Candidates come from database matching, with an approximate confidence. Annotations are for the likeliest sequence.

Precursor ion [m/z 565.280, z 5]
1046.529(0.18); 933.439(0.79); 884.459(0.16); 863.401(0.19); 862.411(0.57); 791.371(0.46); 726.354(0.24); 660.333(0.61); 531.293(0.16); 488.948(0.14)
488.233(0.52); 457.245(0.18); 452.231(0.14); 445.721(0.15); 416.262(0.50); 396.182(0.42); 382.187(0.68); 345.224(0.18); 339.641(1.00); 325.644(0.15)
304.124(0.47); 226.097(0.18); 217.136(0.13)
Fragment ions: y(3) +GIR at 345.224, y(4) +A at 416.262, y(5) +D at 531.293, y(6) +E at 660.333, y(8) +AM at 862.411, y(9) +A at 933.439, y(10) +I at 1046.529, b(6)^2 at 304.124, b(7)^2 +A at 339.641, b(8) +I at 791.371, b(8)^2 at 396.182, b(9)^2 +V at 445.721
Proposed peptide: HM(ox)GHAGAIVSGGKGGAEDKIAAMEDAGIR
Probability correct: 90%
Competing matches: n/a
Modifications: oxidation on M2
Chemical formula: C116H192N38O40S2
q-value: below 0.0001
Protein: Succinate--CoA ligase [ADP-forming] subunit alpha (sucD, A0A0H3C3C4)
Stretches of unproven order: H1-G6, S10-K19, A22-M23, G27-R29

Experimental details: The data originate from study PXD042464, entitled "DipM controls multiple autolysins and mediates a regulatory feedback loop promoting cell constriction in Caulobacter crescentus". organism=Caulobacter vibrioides. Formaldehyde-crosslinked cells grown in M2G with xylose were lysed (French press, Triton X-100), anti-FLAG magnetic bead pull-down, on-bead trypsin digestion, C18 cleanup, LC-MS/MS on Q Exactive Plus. Conditions of this sample: strain: NA1000 derivative; material: cells; extract: anti-FLAG co-immunoprecipitation after formaldehyde crosslinking. The proteins had been digested by trypsin. For these measurements the instrument was Q Exactive Plus and fragmentation was done by HCD.